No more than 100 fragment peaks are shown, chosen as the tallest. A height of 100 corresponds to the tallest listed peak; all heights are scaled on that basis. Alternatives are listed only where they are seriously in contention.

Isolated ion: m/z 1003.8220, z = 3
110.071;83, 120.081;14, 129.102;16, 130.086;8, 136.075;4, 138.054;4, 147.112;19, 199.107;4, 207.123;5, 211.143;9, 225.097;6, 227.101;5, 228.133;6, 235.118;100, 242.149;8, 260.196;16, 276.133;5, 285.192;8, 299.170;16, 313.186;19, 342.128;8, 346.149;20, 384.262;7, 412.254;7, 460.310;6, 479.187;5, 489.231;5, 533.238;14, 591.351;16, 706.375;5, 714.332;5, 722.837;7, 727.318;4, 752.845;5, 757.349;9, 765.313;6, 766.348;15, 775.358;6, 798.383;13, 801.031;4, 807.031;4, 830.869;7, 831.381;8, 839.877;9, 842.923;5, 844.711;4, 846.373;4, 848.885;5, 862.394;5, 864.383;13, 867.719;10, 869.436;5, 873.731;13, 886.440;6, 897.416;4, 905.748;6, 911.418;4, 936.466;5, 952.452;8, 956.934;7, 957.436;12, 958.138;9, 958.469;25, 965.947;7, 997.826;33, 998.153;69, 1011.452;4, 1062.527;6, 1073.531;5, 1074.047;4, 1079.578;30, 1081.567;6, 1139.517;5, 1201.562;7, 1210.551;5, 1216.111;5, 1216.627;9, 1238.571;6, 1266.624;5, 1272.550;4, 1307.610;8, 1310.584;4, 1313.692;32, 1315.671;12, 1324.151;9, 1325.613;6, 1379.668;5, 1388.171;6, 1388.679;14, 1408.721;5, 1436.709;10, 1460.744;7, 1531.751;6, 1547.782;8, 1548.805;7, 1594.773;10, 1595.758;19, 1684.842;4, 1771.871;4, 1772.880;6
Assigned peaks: 110.07 = imm(H), 120.08 = imm(F), 129.10 = y1-H2O, 130.09 = y1-NH3, 136.08 = imm(Y), 147.11 = y1, 199.11 = int. PE-CO, 207.12 = a2, 211.14 = int. PL, 225.10 = int. SH, 227.10 = int. PE, 228.13 = int. QV, 235.12 = b2, 260.20 = y2, 276.13 = int. FQ, 342.13 = int. PED, 346.15 = b3-H2O, 460.31 = y4, 479.19 = b4, 489.23 = int. PLYD, 591.35 = y5, 706.38 = y6, 722.84 = b13-H2O++, 765.31 = b7, 766.35 = b14-H2O++, 775.36 = b14++, 839.88 = b15-H2O++, 842.92 = y14++, 846.37 = b8-H2O, 848.89 = b15++, 864.38 = b8, 869.44 = y7, 886.44 = y15++, 897.42 = b16++, 956.93 = b17-H2O++, 957.44 = b17-NH3++, 958.14 = y25+++, 958.47 = y25+++ iso1, 965.95 = b17++, 997.83 = precursor-H2O+++, 998.15 = precursor-NH3+++, 1011.45 = b9, 1073.53 = y18++, 1079.58 = y9, 1139.52 = b10, 1201.56 = b21-NH3++, 1216.63 = y10, 1238.57 = b11, 1307.61 = b12-H2O, 1310.58 = b23-NH3++, 1313.69 = y11, 1325.61 = b12, 1379.67 = y24-NH3++, 1388.17 = y24++, 1388.68 = y24++ iso1, 1436.71 = y25++, 1460.74 = y12, 1547.78 = y13, 1684.84 = y14, 1771.87 = y15, 1772.88 = y15 iso1
Putative peptide: HPEDTGQVFQVSHSFPHPLYDMSLLK, probability 99%
Mods: none | Explained intensity: 73% | Bond coverage: 20 of 25 | Protein: Prostate-specific antigen (KLK3, P07288) | Protein positions: 82-107 | Measured neutral mass: 3008.444 Da | Stretches of unproven order: E3-D4, T5-Q7, P18-L19, S23-L24

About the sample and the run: Taxon: Homo sapiens. Conditions of this sample: material: seminal plasma. The peptide ions were fragmented by HCD.